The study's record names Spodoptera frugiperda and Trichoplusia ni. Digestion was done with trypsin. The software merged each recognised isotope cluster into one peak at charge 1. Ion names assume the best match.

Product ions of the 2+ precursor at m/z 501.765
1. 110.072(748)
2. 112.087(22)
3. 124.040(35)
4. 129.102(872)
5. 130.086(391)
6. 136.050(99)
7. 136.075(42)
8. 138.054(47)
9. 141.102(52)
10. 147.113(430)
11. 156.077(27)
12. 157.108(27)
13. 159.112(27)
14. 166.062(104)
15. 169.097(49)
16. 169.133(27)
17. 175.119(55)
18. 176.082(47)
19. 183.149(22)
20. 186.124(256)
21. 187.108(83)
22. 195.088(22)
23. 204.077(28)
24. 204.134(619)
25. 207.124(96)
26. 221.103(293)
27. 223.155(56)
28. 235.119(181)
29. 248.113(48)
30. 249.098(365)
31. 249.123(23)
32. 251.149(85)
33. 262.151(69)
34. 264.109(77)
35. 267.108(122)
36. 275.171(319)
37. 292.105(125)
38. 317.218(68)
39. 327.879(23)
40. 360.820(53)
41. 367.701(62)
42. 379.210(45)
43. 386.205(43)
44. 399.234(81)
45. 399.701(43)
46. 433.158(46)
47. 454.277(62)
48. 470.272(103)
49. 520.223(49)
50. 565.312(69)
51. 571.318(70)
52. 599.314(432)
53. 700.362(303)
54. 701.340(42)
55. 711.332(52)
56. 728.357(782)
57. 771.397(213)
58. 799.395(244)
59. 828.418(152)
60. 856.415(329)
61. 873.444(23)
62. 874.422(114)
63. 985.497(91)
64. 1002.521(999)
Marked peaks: immonium R-NH3 112.087; y_1-H2O 129.102; y_1-NH3 130.086; y_1 147.113; y_2-H2O 186.124; y_2-NH3 187.108; y_2 204.134; y_3 275.171; y_4-H2O 386.205; b_3 399.234; b_4 470.272; a_5 571.318; b_5 599.314; a_6 700.362; b_6-NH3 711.332; b_6 728.357; a_7 771.397; b_7 799.395; a_8 828.418; b_8 856.415; p 1002.521
Top hit: RLEAEEAGK, probability 99%
Formula: C41H71N13O16 | Monoisotopic mass: 1001.5142 Da | Cleavages seen: 6 of 8